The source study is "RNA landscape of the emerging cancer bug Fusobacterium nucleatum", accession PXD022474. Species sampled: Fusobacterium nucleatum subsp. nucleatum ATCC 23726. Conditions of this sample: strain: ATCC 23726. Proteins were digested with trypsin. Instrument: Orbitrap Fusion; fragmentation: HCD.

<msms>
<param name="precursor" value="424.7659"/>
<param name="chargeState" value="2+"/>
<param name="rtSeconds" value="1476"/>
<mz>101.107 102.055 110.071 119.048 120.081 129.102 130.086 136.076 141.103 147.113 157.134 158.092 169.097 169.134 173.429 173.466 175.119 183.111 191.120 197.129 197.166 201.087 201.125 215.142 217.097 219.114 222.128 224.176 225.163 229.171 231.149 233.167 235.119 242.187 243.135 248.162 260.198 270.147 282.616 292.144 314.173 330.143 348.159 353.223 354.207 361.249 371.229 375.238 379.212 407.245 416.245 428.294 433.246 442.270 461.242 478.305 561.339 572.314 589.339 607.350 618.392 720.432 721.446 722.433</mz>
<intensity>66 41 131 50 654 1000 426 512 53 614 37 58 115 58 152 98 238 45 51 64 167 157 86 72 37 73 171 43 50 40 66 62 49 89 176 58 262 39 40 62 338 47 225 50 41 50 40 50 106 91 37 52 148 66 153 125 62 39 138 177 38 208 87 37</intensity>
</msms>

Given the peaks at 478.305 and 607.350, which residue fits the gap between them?
With a residue mass of 129.043, glutamate (E) matches the gap of 129.045.

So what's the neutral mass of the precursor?
847.517 Da, found by subtracting 1.00728 from the m/z and multiplying the difference by 2.

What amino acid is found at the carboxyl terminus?
It is lysine (K).

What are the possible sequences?
KLEAFIK (prob. 98%)

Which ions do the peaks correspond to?
147.113 → y1
260.198 → y2
478.305 → y4
607.350 → y5
720.432 → y6
242.187 → b2
371.229 → b3
442.270 → b4
589.339 → b5
129.102 → y1-H2O
130.086 → y1-NH3
224.176 → b2-H2O
225.163 → b2-NH3
353.223 → b3-H2O
354.207 → b3-NH3
572.314 → b5-NH3
101.107 → a1
561.339 → a5
314.173 → int(LEA)
330.143 → int(EAF-H2O)
348.159 → int(EAF)
461.242 → int(LEAF)
102.055 → imm(E)
120.081 → imm(F)

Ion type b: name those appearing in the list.
b2, b3, b4 and b5.

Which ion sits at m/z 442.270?
The ion b4 accounts for m/z 442.270: the first 4 residues (KLEA), charge 1+.